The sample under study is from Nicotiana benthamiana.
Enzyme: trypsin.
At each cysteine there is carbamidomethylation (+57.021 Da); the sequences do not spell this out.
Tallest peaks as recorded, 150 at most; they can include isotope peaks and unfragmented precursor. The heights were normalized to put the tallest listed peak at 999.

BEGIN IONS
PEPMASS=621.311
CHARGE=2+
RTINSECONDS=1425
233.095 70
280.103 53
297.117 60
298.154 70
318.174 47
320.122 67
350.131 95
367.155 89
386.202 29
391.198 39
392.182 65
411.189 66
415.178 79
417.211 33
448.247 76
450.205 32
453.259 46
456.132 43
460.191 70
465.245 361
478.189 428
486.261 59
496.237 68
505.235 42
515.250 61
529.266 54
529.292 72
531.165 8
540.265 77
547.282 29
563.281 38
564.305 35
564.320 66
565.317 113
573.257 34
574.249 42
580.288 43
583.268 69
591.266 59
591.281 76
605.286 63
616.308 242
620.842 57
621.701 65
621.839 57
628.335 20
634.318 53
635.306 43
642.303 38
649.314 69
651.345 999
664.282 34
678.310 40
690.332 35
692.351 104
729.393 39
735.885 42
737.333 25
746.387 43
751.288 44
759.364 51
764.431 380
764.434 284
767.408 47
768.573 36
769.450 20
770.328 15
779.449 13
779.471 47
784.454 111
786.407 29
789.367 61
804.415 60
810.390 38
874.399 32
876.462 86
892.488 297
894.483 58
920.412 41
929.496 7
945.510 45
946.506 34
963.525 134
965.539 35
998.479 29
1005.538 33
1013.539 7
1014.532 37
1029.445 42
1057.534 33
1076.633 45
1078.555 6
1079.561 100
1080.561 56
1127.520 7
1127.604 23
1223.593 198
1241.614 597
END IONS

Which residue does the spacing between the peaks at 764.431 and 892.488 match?
The residue matching the gap of 128.057 is glutamine (Q), residue mass 128.059.

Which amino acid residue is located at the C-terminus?
Lysine, K.

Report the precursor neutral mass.
1240.607 Da, obtained as 2 × (m/z − 1.00728).

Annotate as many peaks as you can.
y3 = 318.17; b3 = 350.13; int(SVFG) = 391.20; y4 = 465.25; b4 = 478.19; y5-NH3 = 547.28; a5 = 563.28; y5 = 564.32; b5-NH3 = 574.25; b5 = 591.28; y6-NH3 = 634.32; y6 = 651.35; b6 = 678.31; b7-H2O = 759.36; y7 = 764.43; y8 = 892.49; y9-H2O = 945.51; y9-H2O isotope = 946.51; y9 = 963.53; y10 = 1078.56; p = 1241.61

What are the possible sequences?
* YDAQISVFGNK (very high)

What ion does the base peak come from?
The peak at m/z 651.345 is the ion y6, which here means the last 6 residues (SVFGNK), charge 1+.